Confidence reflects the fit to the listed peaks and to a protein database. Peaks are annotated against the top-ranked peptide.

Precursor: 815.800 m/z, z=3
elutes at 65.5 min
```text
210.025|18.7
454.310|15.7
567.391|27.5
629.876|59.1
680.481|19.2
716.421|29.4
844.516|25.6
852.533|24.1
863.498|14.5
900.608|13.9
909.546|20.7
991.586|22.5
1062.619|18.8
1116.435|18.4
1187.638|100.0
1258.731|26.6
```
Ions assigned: 716.421 -> y7; 844.516 -> y8; 991.586 -> y9; 1062.619 -> y10; 1258.731 -> y12; 629.876 -> y12++; 454.310 -> b4; 567.391 -> b5; 680.481 -> b6; 852.533 -> b8; 909.546 -> b9; 1187.638 -> b11
Likeliest peptide: RIAIIIGDGYDPVAFKGIQTAVK (90%)
Modified residues: none; Elemental formula: C113H185N29O31; Theoretical neutral mass: 2444.3791 Da; Explained intensity: 86%; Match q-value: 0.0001; Protein: Catalase (ASPBRDRAFT_130627, A0A1L9UD77); Residues: 561-583; Organism: Aspergillus brasiliensis; Precursor neutral mass: 2444.378 Da

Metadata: The material is from Aspergillus brasiliensis CBS 101740. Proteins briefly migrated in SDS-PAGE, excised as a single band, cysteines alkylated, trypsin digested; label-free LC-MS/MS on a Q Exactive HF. Experimental condition: strain: CBS 101740; material: conidia; treatment: untreated control; dose: 0 J/cm2. Proteolysis was carried out with trypsin. Instrument | Q Exactive HF.